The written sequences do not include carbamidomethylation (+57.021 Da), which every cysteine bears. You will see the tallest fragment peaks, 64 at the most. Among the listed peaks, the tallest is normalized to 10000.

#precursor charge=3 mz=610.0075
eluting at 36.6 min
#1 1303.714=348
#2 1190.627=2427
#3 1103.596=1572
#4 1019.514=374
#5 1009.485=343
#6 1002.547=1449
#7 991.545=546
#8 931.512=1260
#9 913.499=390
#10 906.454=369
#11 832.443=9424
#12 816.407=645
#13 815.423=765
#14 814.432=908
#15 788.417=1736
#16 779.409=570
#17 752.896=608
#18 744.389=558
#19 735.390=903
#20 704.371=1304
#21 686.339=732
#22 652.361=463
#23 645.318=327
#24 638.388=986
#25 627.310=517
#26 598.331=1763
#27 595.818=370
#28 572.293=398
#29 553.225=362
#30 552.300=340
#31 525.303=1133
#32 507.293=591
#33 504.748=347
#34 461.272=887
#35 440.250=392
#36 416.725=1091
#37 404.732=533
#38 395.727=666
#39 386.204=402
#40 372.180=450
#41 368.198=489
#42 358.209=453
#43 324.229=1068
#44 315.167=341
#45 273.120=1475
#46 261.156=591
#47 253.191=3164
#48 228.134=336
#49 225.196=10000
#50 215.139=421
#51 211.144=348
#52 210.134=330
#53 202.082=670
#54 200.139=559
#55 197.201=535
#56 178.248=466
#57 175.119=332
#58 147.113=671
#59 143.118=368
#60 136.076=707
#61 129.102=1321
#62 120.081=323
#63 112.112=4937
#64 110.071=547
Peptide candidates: {"[Delta:H(2)C(2)]-IIASNLSTAVPHHSLNK": 0.85}
Modifications: an acetaldehyde adduct on the N-terminus
Monoisotopic mass: 1827.0003 Da
Mass error: +0.2 ppm
Share of listed intensity explained: 84%
Bond coverage: 13 of 16
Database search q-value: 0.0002
Order not shown by the fragments: I1-I2, S4-N5, S14-L15
What each peak is:
#1 1303.714=348 <y12+>
#2 1190.627=2427 <y11+>
#3 1103.596=1572 <y10+>
#4 1019.514=374 <?>
#5 1009.485=343 <?>
#6 1002.547=1449 <y9+>
#7 991.545=546 <?>
#8 931.512=1260 <y8+>
#9 913.499=390 <y8-H2O+>
#10 906.454=369 <?>
#11 832.443=9424 <y7+>
#12 816.407=645 <?>
#13 815.423=765 <y7-NH3+>
#14 814.432=908 <y7-H2O+>
#15 788.417=1736 <y15++>
#16 779.409=570 <y15-H2O++>
#17 752.896=608 <y14++>
#18 744.389=558 <y14-NH3++>
#19 735.390=903 <y6+>
#20 704.371=1304 <?>
#21 686.339=732 <int(PHHSLN)>
#22 652.361=463 <y12++>
#23 645.318=327 <?>
#24 638.388=986 <b6+>
#25 627.310=517 <?>
#26 598.331=1763 <y5+>
#27 595.818=370 <y11++>
#28 572.293=398 <int(PHHSL)>
#29 553.225=362 <?>
#30 552.300=340 <y10++>
#31 525.303=1133 <b5+>
#32 507.293=591 <b5-H2O+>
#33 504.748=347 <?>
#34 461.272=887 <y4+>
#35 440.250=392 <?>
#36 416.725=1091 <y7++>
#37 404.732=533 <?>
#38 395.727=666 <?>
#39 386.204=402 <int(IASN)>
#40 372.180=450 <int(PHH)>
#41 368.198=489 <y6++>
#42 358.209=453 <?>
#43 324.229=1068 <b3+>
#44 315.167=341 <int(SNL)>
#45 273.120=1475 <int(ASN)>
#46 261.156=591 <y2+>
#47 253.191=3164 <b2+>
#48 228.134=336 <int(NL)>
#49 225.196=10000 <a2+>
#50 215.139=421 <?>
#51 211.144=348 <?>
#52 210.134=330 <?>
#53 202.082=670 <int(SN)>
#54 200.139=559 <int(NL-CO)>
#55 197.201=535 <?>
#56 178.248=466 <?>
#57 175.119=332 <?>
#58 147.113=671 <y1+>
#59 143.118=368 <?>
#60 136.076=707 <?>
#61 129.102=1321 <y1-H2O+>
#62 120.081=323 <?>
#63 112.112=4937 <a1+>
#64 110.071=547 <imm H>

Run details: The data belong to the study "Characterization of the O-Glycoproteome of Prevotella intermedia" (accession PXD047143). The sample was prepared from Prevotella intermedia ATCC 25611 = DSM 20706. Conditions of this sample: strain: ATCC 25611. Digest: trypsin. Instrument for these spectra: Orbitrap Fusion Lumos.